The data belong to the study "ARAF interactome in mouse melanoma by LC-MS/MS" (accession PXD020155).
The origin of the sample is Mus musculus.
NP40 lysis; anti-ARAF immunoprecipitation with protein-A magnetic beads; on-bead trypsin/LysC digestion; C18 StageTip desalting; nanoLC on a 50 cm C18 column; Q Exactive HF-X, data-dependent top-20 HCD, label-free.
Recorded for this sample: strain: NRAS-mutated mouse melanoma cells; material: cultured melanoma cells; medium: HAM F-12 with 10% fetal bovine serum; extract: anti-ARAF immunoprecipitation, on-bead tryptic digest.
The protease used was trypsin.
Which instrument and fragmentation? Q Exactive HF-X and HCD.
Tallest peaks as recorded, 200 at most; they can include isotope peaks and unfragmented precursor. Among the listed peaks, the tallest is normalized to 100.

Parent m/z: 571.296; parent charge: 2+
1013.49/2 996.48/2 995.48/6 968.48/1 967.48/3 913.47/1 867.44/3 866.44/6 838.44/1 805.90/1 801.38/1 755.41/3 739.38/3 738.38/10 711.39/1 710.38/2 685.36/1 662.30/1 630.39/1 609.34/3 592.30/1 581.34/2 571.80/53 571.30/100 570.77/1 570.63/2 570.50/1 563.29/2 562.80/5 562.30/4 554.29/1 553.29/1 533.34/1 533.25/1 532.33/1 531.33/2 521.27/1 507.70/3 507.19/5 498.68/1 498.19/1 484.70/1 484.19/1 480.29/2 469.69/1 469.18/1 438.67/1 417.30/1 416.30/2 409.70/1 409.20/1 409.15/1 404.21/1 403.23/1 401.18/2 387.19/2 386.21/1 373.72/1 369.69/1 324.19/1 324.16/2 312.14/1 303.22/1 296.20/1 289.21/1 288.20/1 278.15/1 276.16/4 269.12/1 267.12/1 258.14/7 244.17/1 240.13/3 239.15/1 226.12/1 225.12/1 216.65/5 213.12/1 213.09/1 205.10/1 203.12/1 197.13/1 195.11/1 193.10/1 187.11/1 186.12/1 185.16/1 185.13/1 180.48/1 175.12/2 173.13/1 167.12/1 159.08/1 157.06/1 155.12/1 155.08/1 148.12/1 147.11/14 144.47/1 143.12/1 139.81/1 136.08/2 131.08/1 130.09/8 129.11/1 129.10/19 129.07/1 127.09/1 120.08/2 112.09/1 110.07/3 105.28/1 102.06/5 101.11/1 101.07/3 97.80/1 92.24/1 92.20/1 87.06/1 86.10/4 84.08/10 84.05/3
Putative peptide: (pyro)-QLVREEQEK (secure, 99%)
Mods: cyclisation to pyroglutamate on the N-terminus
Monoisotopic mass: 1140.5775 Da
Cleavages seen: 7 of 8
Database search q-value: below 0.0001
Source protein: Serine/threonine-protein kinase WNK1 (Wnk1, P83741)
Position in protein: 573-581
Organism: Mus musculus
Order not shown by the fragments: Q1-L2
Fragment matches:
a1+ 84.05
immonium K-NH3 84.08
immonium L/I 86.10
immonium Q 101.07
immonium K 101.11
immonium E 102.06
immonium R-NH3 112.09
y1-H2O+ 129.10
immonium R 129.11
y1-NH3+ 130.09
y1+ 147.11
y1+ isotope 148.12
a2+ 197.13
b2+ 225.12
y2-H2O+ 258.14
y2+ 276.16
a3+ 296.20
b3+ 324.19
b6++ 369.69
y3-H2O+ 386.21
y3-NH3+ 387.19
y3+ 404.21
b4+ 480.29
y4+ 533.25
p-H2O++ 562.30
p++ 571.30
p++ isotope 571.80
a5+ 581.34
b5-NH3+ 592.30
b5+ 609.34
y5+ 662.30
a6+ 710.38
a6+ isotope 711.39
b6+ 738.38
b6+ isotope 739.38
y6-NH3+ 801.38
a7+ 838.44
b7+ 866.44
b7+ isotope 867.44
a8+ 967.48
a8+ isotope 968.48
b8+ 995.48